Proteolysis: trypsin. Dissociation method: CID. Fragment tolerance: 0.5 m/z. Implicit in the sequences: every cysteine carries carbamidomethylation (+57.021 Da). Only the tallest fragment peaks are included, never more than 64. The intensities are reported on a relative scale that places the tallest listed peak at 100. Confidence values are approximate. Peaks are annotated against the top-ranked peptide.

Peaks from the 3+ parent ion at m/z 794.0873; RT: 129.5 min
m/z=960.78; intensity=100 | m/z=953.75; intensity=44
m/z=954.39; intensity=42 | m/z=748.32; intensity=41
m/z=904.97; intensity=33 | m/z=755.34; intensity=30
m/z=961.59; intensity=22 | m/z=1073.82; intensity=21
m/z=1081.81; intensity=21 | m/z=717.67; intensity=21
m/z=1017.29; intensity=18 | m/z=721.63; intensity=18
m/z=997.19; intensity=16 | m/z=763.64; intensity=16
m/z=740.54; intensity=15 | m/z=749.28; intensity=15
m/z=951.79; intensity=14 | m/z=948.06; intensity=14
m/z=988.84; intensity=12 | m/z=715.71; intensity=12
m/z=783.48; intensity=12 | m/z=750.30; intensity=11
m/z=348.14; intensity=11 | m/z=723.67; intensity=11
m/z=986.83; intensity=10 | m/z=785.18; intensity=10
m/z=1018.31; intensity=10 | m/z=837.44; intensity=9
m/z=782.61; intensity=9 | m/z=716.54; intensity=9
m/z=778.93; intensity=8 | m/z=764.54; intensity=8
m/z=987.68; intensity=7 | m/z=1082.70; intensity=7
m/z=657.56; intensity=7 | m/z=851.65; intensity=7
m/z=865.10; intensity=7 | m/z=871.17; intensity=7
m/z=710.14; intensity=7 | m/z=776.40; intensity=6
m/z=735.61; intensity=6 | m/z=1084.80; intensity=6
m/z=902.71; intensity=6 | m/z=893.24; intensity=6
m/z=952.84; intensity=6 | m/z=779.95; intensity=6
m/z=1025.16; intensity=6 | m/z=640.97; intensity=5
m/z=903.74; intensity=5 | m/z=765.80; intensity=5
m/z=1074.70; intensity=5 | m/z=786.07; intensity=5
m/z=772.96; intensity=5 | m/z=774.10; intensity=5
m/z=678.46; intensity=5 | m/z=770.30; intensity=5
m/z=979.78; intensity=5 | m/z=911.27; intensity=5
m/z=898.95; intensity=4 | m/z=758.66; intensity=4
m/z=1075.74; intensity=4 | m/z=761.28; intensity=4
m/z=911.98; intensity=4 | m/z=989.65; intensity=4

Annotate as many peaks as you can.
960.78 y17(2+), 755.34 b20(3+), 1073.82 y19(2+), 1081.81 b19(2+), 1017.29 y18(2+) or b18(2+), 721.63 b19(3+), 988.84 b17(2+), 783.48 y8, 348.14 y3 or b3, 735.61 b12(2+), 911.98 y16(2+)

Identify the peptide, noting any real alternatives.
1. YALLPHLYTLFHQAHVAGETV (0.99)

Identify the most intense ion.
Ion: y17(2+). m/z: 960.78. Corresponds to the last 17 residues (PHLYTLFHQAHVAGETV), charge 2+.

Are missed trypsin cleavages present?
No missed sites.